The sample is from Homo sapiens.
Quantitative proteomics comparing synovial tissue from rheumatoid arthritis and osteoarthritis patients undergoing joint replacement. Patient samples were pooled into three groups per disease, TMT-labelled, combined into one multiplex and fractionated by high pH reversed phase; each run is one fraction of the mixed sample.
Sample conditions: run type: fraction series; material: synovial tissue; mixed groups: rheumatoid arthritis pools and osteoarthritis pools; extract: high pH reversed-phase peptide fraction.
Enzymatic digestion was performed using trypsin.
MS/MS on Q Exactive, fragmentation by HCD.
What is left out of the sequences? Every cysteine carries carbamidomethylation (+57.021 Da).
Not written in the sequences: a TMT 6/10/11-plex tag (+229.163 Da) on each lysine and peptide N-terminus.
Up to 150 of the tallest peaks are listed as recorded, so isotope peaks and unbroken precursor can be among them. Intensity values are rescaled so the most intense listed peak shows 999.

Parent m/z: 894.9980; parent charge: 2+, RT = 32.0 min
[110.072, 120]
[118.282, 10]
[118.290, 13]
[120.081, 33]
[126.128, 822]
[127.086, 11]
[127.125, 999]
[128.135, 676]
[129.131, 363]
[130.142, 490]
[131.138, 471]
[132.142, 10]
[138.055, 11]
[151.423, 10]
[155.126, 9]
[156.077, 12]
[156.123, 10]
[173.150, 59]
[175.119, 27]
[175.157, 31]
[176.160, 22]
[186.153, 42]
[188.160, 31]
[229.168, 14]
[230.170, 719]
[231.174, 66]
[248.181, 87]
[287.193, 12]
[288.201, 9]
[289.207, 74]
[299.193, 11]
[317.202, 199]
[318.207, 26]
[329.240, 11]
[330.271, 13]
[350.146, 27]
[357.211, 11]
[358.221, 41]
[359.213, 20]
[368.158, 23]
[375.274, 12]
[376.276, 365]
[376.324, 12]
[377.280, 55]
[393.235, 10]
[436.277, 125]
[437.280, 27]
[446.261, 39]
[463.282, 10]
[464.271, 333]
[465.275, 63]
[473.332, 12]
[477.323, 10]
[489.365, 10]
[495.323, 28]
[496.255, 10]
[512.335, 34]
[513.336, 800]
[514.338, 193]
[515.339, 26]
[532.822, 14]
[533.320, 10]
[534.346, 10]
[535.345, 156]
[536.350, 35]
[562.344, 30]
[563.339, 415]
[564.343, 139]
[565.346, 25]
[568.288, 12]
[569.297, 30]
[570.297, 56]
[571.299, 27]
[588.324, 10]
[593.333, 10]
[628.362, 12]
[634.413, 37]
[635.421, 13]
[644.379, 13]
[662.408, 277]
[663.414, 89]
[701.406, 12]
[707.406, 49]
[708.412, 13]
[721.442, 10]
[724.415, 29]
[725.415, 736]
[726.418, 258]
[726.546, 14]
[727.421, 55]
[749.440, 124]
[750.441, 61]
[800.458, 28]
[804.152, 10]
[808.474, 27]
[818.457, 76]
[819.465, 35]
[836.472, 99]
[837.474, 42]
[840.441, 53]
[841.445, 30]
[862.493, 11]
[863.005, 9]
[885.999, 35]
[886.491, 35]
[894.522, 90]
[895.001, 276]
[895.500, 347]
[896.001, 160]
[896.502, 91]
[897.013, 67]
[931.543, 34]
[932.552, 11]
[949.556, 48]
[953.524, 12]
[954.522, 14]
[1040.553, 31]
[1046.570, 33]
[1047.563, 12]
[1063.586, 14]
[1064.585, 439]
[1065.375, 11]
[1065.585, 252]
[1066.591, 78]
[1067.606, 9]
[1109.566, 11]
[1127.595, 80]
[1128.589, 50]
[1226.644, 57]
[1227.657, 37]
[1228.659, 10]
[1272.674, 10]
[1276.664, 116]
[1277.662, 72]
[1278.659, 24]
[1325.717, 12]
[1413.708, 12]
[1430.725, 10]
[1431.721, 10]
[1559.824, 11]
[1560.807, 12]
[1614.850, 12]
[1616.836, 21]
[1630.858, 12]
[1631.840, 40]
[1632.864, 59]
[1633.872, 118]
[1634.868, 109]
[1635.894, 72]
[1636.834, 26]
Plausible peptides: {"SFVVSSLDPDHK": "99%"}
Monoisotopic mass: 1787.9823 Da
Error: -0.5 ppm
Cleavages seen: 11 of 11
Taxon: Homo sapiens
Precursor neutral mass: 1787.981 Da
Stretches of unproven order: none
Labelled peaks: 127.125 is reporter, 126.128 is reporter, 513.336 is y2, 725.415 is y4, 230.170 is tag ion, 128.135 is reporter, 130.142 is reporter, 131.138 is reporter, 1064.585 is b8, 563.339 is b3, 376.276 is y1, 129.131 is reporter, 895.500 is p^2+i, 464.271 is b2, 662.408 is b4, 895.001 is p^2, 726.418 is y4+i, 1065.585 is b8+i, 317.202 is b1, 514.338 is y2+i, 896.001 is p^2+2i, 535.345 is a3, 564.343 is b3+i, 436.277 is a2, 749.440 is b5, 110.072 is immonium H, 1276.664 is b10, 836.472 is b6, 896.502 is p^2+3i, 663.414 is b4+i, 1127.595 is y8, 1066.591 is b8+2i, 818.457 is b6-18, 289.207 is a1, 1277.662 is b10+i, 231.174 is tag ion+i, 465.275 is b2+i, 750.441 is b5+i, 377.280 is y1+i, 727.421 is y4+2i, 840.441 is y5, 1128.589 is y8+i, 707.406 is y4-18, 949.556 is b7, 837.474 is b6+i, 446.261 is b2-18, 634.413 is a4, 536.350 is a3+i, 819.465 is b6-18+i, 885.999 is p-18^2, 931.543 is b7-18, 120.081 is immonium F, 1046.570 is b8-18, 1040.553 is y7, 841.445 is y5+i, 495.323 is y2-18, 350.146 is int PDH, 437.280 is a2+i, 808.474 is a6, 515.339 is y2+2i, 318.207 is b1+i, 565.346 is b3+2i, 1278.659 is b10+2i, 954.522 is y6+i, 635.421 is a4+i, 708.412 is y4-18+i, 1325.717 is y10, 628.362 is y3, 953.524 is y6, 932.552 is b7-18+i, 132.142 is reporter+i, 721.442 is a5